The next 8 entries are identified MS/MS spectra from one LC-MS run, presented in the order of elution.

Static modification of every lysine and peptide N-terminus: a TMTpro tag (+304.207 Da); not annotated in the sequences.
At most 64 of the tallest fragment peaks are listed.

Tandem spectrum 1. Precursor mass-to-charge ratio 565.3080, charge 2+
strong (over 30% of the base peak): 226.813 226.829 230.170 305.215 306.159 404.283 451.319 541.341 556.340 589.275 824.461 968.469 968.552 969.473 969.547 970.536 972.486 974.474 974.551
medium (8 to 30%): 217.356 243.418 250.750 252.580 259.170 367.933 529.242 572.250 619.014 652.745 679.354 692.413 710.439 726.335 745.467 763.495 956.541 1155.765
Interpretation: VHPGEMR
Match confidence: 0.85
Fragment assignments: cleaved tag 305.215, y(2) 306.159, b(1) 404.283, b(2) 541.341, y(5)-NH3 572.250, y(5) 589.275, y(6) 726.335, b(5) 824.461

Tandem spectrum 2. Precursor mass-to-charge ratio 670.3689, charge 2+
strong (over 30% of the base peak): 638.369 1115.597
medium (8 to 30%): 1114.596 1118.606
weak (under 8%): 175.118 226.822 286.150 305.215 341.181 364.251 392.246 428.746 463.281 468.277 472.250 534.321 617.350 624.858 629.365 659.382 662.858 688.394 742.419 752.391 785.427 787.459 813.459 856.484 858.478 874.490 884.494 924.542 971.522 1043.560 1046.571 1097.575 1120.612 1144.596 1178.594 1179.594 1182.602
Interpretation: SAAM[Oxidation]AVSVQR
Match confidence: 0.90
Fragment assignments: y(1) 175.118, y(2)-NH3 286.150, cleaved tag 305.215, a(1) 364.251, b(1) 392.246, b(2) 463.281, y(4)-NH3 472.250, b(3) 534.321, p-CH4SO 2+ 638.369, y(6) 659.382, b(5)-CH4SO 688.394, y(7)-CH4SO 742.419, b(5) 752.391, b(6)-CH4SO 787.459, y(8)-CH4SO 813.459, b(7)-CH4SO 874.490, y(9)-CH4SO 884.494

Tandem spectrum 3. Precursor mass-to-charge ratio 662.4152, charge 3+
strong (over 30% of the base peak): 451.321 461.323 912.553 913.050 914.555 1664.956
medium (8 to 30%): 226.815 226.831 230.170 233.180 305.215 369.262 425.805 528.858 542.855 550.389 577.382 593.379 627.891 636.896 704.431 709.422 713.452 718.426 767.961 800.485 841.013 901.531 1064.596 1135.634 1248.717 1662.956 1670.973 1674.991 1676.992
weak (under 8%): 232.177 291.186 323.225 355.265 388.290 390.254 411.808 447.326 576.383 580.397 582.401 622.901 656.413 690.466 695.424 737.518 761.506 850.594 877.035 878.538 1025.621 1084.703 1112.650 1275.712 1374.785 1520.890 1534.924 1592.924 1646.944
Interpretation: KIAYTSYVK
Match confidence: 0.99
Fragment assignments: cleaved tag 305.215, b(1) 2+ 369.262, b(2) 2+ 425.805, y(1) 451.321, b(3) 2+ 461.323, b(4) 2+ 542.855, y(2) 550.389, b(5) 2+ 593.379, b(6)-H2O 2+ 627.891, b(6) 2+ 636.896, p-H2O 3+ 656.413, b(7)-H2O 2+ 709.422, y(3) 713.452, b(7) 2+ 718.426, b(1) 737.518, b(8) 2+ 767.961, y(4) 800.485, y(5) 901.531, y(6) 1064.596, b(4) 1084.703, y(7) 1135.634, y(8) 1248.717, b(8) 1534.924

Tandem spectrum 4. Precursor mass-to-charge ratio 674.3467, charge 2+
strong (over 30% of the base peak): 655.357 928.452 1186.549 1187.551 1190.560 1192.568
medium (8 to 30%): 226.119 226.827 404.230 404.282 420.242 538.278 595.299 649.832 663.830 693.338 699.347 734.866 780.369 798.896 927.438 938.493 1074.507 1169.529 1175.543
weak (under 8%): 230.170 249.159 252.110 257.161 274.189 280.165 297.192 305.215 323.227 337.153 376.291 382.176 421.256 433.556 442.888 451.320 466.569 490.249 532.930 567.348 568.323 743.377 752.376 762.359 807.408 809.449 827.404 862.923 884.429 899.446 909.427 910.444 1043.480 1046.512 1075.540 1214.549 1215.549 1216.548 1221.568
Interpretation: DTGDSFFVR
Match confidence: 0.99
Fragment assignments: y(2)-NH3 257.161, y(2) 274.189, cleaved tag 305.215, internal-SFF 382.176, y(3)-NH3 404.230, b(1) 420.242, y(3) 421.256, y(4) 568.323, y(5) 655.357, b(4) 693.338, y(6)-H2O 752.376, b(5)-H2O 762.359, b(5) 780.369, y(7) 827.404, a(6) 899.446, b(6)-H2O 909.427, y(8)-H2O 910.444, b(6) 927.438, y(8) 928.452, a(7) 1046.512, b(7) 1074.507

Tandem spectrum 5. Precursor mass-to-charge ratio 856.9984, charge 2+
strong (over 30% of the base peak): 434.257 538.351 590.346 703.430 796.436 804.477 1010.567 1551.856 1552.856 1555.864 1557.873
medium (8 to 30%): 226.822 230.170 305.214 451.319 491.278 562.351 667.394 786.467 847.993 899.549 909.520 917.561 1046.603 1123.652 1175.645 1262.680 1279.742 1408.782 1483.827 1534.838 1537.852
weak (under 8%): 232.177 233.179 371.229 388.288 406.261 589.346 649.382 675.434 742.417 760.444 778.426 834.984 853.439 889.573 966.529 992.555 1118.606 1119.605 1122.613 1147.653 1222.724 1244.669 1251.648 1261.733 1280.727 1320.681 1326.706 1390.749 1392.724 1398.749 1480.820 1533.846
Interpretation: EGVITIEESK
Match confidence: 0.99
Fragment assignments: cleaved tag 305.214, internal-GVIT 371.229, a(1) 406.261, b(1) 434.257, y(1) 451.319, b(2) 491.278, y(2) 538.351, a(3) 562.351, b(3) 590.346, y(3)-H2O 649.382, y(3) 667.394, a(4) 675.434, b(4) 703.430, y(4)-H2O 778.426, b(5)-H2O 786.467, y(4) 796.436, b(5) 804.477, p-H2O 2+ 847.993, a(6) 889.573, b(6)-H2O 899.549, y(5) 909.520, b(6) 917.561, y(6)-H2O 992.555, y(6) 1010.567, b(7) 1046.603, y(7) 1123.652, a(8) 1147.653, b(8) 1175.645, y(8) 1222.724, b(9)-H2O 1244.669, y(9)-H2O 1261.733, b(9) 1262.680, y(9) 1279.742

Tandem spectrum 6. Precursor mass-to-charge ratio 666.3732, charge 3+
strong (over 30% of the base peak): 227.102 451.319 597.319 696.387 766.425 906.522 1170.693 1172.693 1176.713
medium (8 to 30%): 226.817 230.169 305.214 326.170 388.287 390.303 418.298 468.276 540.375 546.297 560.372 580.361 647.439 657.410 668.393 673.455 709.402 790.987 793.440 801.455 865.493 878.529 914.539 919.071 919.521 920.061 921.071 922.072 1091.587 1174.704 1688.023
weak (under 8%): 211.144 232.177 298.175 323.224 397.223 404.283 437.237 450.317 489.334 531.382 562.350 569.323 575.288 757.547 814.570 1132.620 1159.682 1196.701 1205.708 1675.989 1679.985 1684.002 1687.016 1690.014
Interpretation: YEVPLPEVGEEK
Match confidence: 0.99
Fragment assignments: internal-PL 211.144, internal-PE 227.102, cleaved tag 305.214, internal-EVP 326.170, internal-PLPE 437.237, y(1) 451.319, b(1) 468.276, y(7) 2+ 546.297, y(2)-H2O 562.350, a(2) 569.323, y(2) 580.361, b(2) 597.319, a(3) 668.393, b(3) 696.387, y(3) 709.402, y(4) 766.425, b(4) 793.440, y(5) 865.493, a(5) 878.529, b(5) 906.522, y(7) 1091.587, b(7) 1132.620
Looks chimeric with: IAALMDKPVK (3+, m/z 666.76): b(2) 489.334, b(3) 560.372, y(3) 647.439, b(4) 673.455, b(6) 919.521

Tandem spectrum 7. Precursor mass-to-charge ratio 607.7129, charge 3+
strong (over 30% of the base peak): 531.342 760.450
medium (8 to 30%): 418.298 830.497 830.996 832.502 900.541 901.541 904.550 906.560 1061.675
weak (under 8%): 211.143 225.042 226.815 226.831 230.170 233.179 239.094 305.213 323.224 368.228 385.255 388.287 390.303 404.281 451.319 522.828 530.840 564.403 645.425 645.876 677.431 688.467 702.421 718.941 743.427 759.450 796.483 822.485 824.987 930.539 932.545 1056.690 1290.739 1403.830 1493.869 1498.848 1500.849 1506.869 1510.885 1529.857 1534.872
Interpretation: LINDPFKPLR
Match confidence: 0.99
Fragment assignments: internal-PL 211.143, cleaved tag 305.213, y(3)-NH3 368.228, y(3) 385.255, a(1) 390.303, b(1) 418.298, y(6)-NH3 2+ 522.828, y(6) 2+ 531.342, b(3) 645.425, y(8) 2+ 645.876, internal-PFK 677.431, y(9) 2+ 702.421, b(7) 2+ 718.941, b(4)-NH3 743.427, b(4) 760.450, y(6) 1061.675, y(8) 1290.739, y(9) 1403.830

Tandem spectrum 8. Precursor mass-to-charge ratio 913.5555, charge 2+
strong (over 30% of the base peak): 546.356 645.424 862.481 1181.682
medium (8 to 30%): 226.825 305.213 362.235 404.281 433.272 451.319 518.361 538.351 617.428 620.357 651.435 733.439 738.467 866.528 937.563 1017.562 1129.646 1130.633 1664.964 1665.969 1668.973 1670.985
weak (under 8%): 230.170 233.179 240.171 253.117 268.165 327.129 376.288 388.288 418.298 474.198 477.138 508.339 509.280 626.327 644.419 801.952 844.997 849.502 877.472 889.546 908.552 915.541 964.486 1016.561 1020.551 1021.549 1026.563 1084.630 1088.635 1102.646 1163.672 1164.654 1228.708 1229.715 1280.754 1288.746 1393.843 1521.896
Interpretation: GALVPFAQSLSK
Match confidence: 0.99
Fragment assignments: cleaved tag 305.213, b(1) 362.235, b(2) 433.272, y(1) 451.319, a(3) 518.361, y(2) 538.351, b(3) 546.356, a(4) 617.428, b(4) 645.424, y(3) 651.435, y(4) 738.467, y(5)-NH3 849.502, y(5) 866.528, b(6) 889.546, y(6) 937.563, y(7) 1084.630, b(8) 1088.635, y(8)-H2O 1163.672, y(8)-NH3 1164.654, y(8) 1181.682, y(9) 1280.754, b(10) 1288.746, y(10) 1393.843

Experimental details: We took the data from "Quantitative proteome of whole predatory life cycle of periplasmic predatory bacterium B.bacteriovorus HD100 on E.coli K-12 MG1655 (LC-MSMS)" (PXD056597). The sample was sourced from Bdellovibrio bacteriovorus HD100. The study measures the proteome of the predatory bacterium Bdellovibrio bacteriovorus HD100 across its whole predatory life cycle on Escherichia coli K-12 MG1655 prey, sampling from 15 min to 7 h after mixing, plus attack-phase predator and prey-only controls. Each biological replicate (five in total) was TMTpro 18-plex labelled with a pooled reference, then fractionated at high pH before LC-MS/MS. The sample: strain: HD100 and K-12 MG1655; material: cell pellet; genotype: wild type; medium: Ca/HEPES buffer. Proteolysis: trypsin. The mass spectrometer was Orbitrap Fusion Lumos.